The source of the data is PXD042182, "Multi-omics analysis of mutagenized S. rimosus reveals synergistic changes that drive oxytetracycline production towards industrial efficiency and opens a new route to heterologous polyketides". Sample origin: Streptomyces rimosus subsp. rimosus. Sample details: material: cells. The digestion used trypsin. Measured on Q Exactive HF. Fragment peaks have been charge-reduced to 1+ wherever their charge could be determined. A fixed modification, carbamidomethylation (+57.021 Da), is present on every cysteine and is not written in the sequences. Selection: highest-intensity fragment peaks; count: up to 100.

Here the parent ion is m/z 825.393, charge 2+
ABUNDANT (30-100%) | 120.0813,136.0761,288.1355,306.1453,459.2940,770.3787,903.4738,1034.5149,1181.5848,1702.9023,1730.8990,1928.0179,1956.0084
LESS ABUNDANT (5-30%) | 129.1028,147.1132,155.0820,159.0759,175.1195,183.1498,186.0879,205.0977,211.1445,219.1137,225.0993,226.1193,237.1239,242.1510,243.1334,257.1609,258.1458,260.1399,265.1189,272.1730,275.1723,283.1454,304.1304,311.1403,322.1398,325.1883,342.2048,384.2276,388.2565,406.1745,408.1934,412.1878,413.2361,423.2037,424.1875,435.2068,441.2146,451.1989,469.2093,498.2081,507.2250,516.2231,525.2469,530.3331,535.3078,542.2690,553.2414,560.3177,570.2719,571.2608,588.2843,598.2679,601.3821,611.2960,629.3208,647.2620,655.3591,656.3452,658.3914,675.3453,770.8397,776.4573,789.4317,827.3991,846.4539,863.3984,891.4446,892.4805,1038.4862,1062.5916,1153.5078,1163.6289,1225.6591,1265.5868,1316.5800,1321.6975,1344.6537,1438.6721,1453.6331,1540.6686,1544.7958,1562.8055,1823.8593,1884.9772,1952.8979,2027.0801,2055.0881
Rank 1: FGTYFMGGMGAAALQK
Posterior probability: 99%
Runners-up: none in contention
PTMs: none | Chemical formula: C75H112N18O20S2 | Bond coverage: 13 of 15 | Taxon: Streptomyces rimosus | Precursor neutral mass: 1648.771 Da
Ions assigned: imm. F 120.0813; y1-H2O 129.1028; imm. Y 136.0761; y1 147.1132; b2 205.0977; y2-H2O 257.1609; y2-NH3 258.1458; y2 275.1723; b3-H2O 288.1355; int(GTY-H2O) 304.1304; b3 306.1453; int(GTY) 322.1398; int(AALQ) 384.2276; y3 388.2565; int(TYF) 412.1878; a4 441.2146; b4-H2O 451.1989; y4 459.2940; b4 469.2093; y5 530.3331; b5-H2O 598.2679; y7 658.3914; y8 789.4317; y9 846.4539; y10 903.4738; y11 1034.5149; y12 1181.5848; y13 1344.6537